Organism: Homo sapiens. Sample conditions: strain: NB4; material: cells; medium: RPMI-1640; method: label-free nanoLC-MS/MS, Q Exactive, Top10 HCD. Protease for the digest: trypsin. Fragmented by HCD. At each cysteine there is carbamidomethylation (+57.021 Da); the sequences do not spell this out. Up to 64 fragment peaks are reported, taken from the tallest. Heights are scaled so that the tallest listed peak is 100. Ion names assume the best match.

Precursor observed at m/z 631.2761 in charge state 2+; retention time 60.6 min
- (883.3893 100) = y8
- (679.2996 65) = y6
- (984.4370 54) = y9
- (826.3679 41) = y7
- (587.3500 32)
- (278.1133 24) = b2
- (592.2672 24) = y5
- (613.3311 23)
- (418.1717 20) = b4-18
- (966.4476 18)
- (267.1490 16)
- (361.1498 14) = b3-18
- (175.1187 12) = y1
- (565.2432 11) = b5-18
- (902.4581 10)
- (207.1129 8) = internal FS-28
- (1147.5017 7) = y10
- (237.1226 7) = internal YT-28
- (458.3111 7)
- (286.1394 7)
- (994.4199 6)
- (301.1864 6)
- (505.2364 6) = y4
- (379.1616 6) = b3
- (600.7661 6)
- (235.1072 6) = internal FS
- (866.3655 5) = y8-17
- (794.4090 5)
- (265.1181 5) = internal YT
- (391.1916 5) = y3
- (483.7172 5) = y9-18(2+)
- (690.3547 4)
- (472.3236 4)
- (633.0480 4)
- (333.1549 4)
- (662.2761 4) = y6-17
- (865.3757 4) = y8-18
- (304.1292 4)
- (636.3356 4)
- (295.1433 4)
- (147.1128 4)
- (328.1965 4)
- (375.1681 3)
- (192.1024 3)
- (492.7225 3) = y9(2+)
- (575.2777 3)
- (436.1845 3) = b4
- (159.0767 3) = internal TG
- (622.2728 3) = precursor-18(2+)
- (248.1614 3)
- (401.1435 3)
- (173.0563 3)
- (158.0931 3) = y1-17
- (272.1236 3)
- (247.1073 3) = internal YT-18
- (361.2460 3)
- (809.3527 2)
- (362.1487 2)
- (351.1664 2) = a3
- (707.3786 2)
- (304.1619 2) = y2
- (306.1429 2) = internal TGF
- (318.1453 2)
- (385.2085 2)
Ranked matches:
1) (+43.01)-AYTGFSSNSER: confident, 99%
Modifications: carbamylation on the N-terminus
Elemental formula: C52H76N16O21
Theoretical neutral mass: 1260.5371 Da
Precursor error: +0.4 ppm
Matched intensity: 69%
Backbone bonds with an ion: 10 of 10
Taxon: Homo sapiens
Observed mass: 1260.538 Da
Stretches of unproven order: none